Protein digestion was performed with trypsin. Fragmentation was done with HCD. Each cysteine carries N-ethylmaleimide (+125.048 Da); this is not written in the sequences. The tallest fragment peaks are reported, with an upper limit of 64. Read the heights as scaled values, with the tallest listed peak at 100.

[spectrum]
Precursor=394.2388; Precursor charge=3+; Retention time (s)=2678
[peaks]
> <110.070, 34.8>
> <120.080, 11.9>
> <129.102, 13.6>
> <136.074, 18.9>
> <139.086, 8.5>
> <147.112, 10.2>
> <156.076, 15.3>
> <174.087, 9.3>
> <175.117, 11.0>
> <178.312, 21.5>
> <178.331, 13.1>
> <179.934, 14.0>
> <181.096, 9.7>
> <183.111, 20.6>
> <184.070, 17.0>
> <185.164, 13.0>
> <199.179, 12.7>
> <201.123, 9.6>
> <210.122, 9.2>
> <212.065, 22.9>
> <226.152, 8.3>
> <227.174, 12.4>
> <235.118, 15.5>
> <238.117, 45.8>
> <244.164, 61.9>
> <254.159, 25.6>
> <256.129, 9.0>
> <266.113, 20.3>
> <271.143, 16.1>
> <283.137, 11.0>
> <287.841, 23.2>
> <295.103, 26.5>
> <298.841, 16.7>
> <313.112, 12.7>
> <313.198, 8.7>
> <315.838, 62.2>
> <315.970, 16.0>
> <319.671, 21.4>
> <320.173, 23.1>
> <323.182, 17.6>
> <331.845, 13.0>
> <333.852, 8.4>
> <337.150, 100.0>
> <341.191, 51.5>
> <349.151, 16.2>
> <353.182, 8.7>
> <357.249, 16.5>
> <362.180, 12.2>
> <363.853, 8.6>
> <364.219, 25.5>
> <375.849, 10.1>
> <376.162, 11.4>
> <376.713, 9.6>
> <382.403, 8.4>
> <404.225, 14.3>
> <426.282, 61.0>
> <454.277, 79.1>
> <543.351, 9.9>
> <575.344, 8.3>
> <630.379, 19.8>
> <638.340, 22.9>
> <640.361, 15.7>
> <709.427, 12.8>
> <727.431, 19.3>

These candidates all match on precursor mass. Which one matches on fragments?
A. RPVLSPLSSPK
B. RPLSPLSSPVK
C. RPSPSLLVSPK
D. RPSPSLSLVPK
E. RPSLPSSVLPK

Choose E, RPSLPSSVLPK. Ion matches (b and y): 3 for A, 6 for B, 5 for C, 5 for D and 10 for E.

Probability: 99%
What each peak is:
  129.102 y1-H2O
  147.112 y1
  226.152 y2-H2O
  244.164 y2
  254.159 b2
  313.198 a3
  323.182 b3-H2O
  341.191 b3
  357.249 y3
  364.219 y7++
  404.225 b8-NH3++
  426.282 a4
  454.277 b4
  543.351 y5
  630.379 y6
  709.427 y7-H2O
  727.431 y7